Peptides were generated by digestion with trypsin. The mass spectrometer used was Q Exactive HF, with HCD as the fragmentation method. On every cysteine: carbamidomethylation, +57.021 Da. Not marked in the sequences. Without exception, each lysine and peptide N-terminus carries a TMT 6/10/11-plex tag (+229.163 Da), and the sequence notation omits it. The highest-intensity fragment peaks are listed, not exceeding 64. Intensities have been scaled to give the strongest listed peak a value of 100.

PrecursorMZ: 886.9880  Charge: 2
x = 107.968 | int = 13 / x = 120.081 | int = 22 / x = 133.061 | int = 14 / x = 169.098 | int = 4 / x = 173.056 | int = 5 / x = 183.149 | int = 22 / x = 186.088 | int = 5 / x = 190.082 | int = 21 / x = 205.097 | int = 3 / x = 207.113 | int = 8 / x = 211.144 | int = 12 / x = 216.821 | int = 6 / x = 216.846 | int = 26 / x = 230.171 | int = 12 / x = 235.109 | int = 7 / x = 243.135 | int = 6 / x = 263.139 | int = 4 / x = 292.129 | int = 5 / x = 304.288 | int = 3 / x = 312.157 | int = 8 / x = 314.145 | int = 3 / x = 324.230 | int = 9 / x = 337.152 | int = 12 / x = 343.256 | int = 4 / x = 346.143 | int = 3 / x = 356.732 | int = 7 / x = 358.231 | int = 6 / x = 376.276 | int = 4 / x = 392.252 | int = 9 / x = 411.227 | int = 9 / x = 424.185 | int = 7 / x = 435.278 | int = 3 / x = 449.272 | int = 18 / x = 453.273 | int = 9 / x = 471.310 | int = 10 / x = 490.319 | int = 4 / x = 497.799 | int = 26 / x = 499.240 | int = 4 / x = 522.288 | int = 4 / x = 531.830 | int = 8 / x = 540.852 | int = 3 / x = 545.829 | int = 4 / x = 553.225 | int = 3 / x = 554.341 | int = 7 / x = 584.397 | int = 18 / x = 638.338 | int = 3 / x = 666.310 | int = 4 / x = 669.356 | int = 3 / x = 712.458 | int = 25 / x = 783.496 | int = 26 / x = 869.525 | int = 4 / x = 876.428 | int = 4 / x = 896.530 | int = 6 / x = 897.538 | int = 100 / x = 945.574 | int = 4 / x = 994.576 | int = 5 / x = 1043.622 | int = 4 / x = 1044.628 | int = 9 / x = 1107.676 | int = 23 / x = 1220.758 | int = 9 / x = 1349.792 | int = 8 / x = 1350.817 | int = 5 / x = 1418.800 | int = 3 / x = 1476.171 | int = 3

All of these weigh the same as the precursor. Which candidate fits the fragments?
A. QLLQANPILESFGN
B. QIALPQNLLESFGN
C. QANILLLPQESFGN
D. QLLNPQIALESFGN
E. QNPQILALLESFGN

Chosen: A (QLLQANPILESFGN).

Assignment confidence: 0.90
Annotation: {"120.081": "immonium F", "133.061": "y1", "173.056": "y2-NH3", "183.149": "internal-PI-CO", "186.088": "internal-AN", "190.082": "y2", "205.097": "internal-FG", "207.113": "internal-SF-CO", "211.144": "internal-PI", "230.171": "cleaved tag", "235.109": "internal-SF", "243.135": "internal-LE", "292.129": "internal-SFG", "314.145": "internal-QAN", "324.230": "internal-PIL", "337.152": "y3", "358.231": "b1", "424.185": "y4", "453.273": "internal-PILE", "471.310": "b2", "553.225": "y5", "584.397": "b3", "666.310": "y6", "712.458": "b4", "783.496": "b5", "897.538": "b6", "1107.676": "b8", "1220.758": "b9", "1349.792": "b10"}